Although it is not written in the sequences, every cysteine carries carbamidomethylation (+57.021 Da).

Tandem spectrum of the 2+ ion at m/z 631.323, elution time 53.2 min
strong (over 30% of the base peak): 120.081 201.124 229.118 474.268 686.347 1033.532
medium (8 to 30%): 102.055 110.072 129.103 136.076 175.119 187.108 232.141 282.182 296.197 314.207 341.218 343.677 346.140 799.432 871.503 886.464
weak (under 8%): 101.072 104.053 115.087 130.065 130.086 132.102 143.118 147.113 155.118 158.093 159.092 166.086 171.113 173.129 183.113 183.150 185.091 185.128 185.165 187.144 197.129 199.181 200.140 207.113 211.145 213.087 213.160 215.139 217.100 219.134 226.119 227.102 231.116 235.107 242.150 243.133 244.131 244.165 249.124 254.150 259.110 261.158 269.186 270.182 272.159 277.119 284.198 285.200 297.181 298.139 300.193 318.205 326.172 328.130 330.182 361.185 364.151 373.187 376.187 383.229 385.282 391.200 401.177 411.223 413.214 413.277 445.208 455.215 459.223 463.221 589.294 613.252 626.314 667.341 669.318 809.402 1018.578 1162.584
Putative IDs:
1. VEFSLPDLEGR | 99%
Molecular formula: C56H88N14O19
Calculated mass: 1260.6350 Da
Share of listed intensity explained: 60%
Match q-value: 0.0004
Source protein: 26S proteasome regulatory subunit 7 homolog (RPT1, P33299)
Residues: 375-385
Protein's organism: Saccharomyces cerevisiae
Observed mass: 1260.631 Da
Peak assignments:
m/z 102.06: immonium E
m/z 120.08: immonium F
m/z 158.09: y1-NH3+
m/z 175.12: y1+
m/z 183.15: internal LP-CO
m/z 185.09: internal PD-CO
m/z 201.12: a2+
m/z 207.11: internal FS-CO
m/z 211.15: internal LP
m/z 213.09: internal PD
m/z 215.14: internal LE-CO
m/z 229.12: b2+
m/z 232.14: y2+
m/z 235.11: internal FS
m/z 243.13: internal LE
m/z 249.12: internal EF-CO
m/z 259.11: internal EF-H2O
m/z 277.12: internal EF
m/z 326.17: internal LPD
m/z 343.68: y6++
m/z 346.14: internal EFS-H2O
m/z 361.19: y3+
m/z 364.15: internal EFS
m/z 376.19: b3+
m/z 445.21: b4-H2O+
m/z 455.22: internal PDLE
m/z 463.22: b4+
m/z 474.27: y4+
m/z 589.29: y5+
m/z 669.32: y6-NH3+
m/z 686.35: y6+
m/z 799.43: y7+
m/z 886.46: y8+
m/z 1033.53: y9+
m/z 1162.58: y10+

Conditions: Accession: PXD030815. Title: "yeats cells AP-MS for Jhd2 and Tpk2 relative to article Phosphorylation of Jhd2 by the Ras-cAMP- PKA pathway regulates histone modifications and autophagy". The specimen is from Saccharomyces cerevisiae. Recorded for this sample: material: affinity-purified protein complexes from cell lysate; medium: YPD rich medium; time: grown to OD600 1.0; extract: anti-FLAG or IgG bead affinity purification, on-bead trypsin digest. Digestion enzyme: trypsin. These are HCD spectra acquired on Q Exactive HF.